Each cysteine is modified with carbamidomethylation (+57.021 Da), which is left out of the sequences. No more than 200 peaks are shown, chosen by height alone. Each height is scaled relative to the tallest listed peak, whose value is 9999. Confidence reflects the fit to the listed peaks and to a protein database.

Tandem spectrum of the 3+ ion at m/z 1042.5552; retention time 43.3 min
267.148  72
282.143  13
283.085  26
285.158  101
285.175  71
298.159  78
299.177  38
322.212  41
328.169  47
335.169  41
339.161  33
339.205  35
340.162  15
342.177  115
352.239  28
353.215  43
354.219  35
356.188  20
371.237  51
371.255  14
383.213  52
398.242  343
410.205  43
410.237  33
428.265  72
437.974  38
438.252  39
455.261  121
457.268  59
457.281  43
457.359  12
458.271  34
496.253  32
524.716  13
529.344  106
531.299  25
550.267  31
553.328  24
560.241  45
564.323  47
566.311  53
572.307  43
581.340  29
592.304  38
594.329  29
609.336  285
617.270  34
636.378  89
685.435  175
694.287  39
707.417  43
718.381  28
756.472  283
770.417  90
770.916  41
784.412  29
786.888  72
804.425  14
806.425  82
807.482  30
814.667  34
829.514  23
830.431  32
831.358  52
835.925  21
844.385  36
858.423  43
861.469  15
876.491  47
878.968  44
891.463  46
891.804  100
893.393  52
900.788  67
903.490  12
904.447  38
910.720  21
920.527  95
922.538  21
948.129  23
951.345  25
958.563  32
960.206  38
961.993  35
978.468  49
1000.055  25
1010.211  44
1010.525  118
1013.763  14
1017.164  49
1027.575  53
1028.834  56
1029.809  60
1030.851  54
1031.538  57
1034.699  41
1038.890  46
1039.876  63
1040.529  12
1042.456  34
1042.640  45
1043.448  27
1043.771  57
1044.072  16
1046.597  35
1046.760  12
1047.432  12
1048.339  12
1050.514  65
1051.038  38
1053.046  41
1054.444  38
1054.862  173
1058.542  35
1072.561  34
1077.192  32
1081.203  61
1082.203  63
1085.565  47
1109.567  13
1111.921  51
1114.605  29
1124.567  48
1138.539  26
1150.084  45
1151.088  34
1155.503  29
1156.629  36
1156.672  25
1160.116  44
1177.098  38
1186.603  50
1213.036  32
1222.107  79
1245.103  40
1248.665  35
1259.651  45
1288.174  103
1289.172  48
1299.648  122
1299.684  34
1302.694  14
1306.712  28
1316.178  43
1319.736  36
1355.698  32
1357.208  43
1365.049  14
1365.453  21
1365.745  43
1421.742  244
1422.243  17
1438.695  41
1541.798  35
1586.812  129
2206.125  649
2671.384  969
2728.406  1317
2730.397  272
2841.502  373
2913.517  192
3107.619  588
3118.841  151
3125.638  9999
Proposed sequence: VNAIGPGPTLPSVHQAPGEFEAEAAGVLLQR, strong, 90%
Modified residues: none
Formula: C139H221N39O43
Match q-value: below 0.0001
Source protein: SDR pteridine reductase (CCNA_00422, A0A0H3C5D6)
Species: Caulobacter vibrioides
Measured neutral mass: 3124.644 Da
Stretches of unproven order: V1-A3, P6-G7, P8-T9, P11-V13, H14-A16, P17-F20, E21-A24, G26-V27, L29-R31
Assignments:
267.148,b3-H2O
285.158,b3
339.205,int. AIGP
398.242,b4
455.261,b5
529.344,y4
581.340,a7
592.304,b7-NH3
609.336,b7
685.435,y6
756.472,y7
770.417,b16²⁺
770.916,b16²⁺ isotope
903.490,b10-NH3
920.527,b10
961.993,y18²⁺
1156.629,y11
1160.116,y22²⁺
1355.698,b28²⁺
1586.812,y15
2206.125,y21
2671.384,y26
2728.406,y27
2841.502,y28
3125.638,precursor

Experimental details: This one is from Caulobacter vibrioides NA1000. Proteolysis was carried out with trypsin. The experiment used timsTOF Pro as its mass spectrometer.